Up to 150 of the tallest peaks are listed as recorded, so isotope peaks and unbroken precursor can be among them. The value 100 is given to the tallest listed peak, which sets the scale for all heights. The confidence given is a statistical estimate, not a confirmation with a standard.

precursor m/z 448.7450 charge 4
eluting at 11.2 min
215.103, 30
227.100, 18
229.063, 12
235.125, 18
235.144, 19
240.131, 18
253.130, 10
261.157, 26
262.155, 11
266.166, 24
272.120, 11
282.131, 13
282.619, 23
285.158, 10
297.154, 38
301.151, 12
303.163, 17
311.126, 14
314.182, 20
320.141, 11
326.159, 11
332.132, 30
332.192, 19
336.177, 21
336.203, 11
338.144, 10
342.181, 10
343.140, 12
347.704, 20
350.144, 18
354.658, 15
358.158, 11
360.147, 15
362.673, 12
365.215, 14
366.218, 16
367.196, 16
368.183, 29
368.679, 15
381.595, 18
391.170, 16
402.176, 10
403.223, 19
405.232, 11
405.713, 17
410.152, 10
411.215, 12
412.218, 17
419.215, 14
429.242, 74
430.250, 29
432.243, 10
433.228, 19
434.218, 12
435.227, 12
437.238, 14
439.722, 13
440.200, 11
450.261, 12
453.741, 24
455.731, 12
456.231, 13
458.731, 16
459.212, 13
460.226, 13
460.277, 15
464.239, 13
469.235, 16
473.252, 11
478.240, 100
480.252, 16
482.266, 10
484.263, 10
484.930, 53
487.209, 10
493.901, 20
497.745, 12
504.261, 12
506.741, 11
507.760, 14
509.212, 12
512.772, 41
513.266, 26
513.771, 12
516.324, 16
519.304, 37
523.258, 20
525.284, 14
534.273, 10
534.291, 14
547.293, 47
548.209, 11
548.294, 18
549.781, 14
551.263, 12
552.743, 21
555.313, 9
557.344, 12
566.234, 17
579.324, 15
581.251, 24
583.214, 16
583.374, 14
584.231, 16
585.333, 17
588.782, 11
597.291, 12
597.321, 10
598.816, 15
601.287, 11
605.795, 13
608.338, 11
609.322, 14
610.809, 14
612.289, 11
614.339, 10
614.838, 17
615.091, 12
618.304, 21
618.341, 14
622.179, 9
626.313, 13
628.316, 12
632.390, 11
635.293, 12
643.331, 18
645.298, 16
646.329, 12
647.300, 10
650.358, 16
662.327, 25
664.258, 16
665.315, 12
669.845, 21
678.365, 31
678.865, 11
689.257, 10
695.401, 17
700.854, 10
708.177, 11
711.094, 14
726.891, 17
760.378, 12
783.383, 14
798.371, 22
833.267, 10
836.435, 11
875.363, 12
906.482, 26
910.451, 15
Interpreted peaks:
- y(2), 261.16
- y(3), 332.19
- y(4), 429.24
- y(5), 557.34
- y(6)++, 347.70
- y(8), 906.48
- y(8)++, 453.74
- y(11)++, 614.34
- y(12)++, 678.37
- y(13)++, 726.89
- y(13)+++, 484.93
- b(2), 227.10
- b(4), 437.24
- b(10)++, 549.78
- b(11)++, 618.30
- y(3)-H2O, 314.18
- y(4)-NH3, 412.22
- y(9)-H2O++, 513.27
- y(12)-NH3++, 669.85
- b(5)-H2O, 547.29
- b(8)-NH3++, 435.23
- PQA internal, 297.15
- HPD internal, 350.14
- PDHK internal, 478.24
- PDHKPA internal, 646.33
- y(9)-H2O++ 13C, 513.77
- b(5)-H2O 13C, 548.29
- y(12)++ 13C, 678.87
Interpretation: EPLPQAIHPDHKPANK
Confidence: 0.99
Elemental formula: C80H126N24O23 | Calculated mass: 1790.9428 Da | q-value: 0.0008 | Protein: NADPH-dependent aldehyde reductase 1, chloroplastic-like (LOC101505375, A0A1S2YP40) | Precursor neutral mass: 1790.951 Da | Stretches of unproven order: E1-P2, A6-H8, P9-D10, N15-K16

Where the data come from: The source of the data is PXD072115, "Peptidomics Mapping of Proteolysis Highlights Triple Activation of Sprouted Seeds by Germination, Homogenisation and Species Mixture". The study examines how germination, homogenisation of sprouts and co-incubation of homogenates from different species enhance proteolysis of seed proteins. Peptides released from chickpea, lentil, mung bean and broccoli were profiled in soaked seeds, sprouted seeds, and homogenised sprouts incubated alone or mixed with other species. The instrument in this experiment was timsTOF Pro.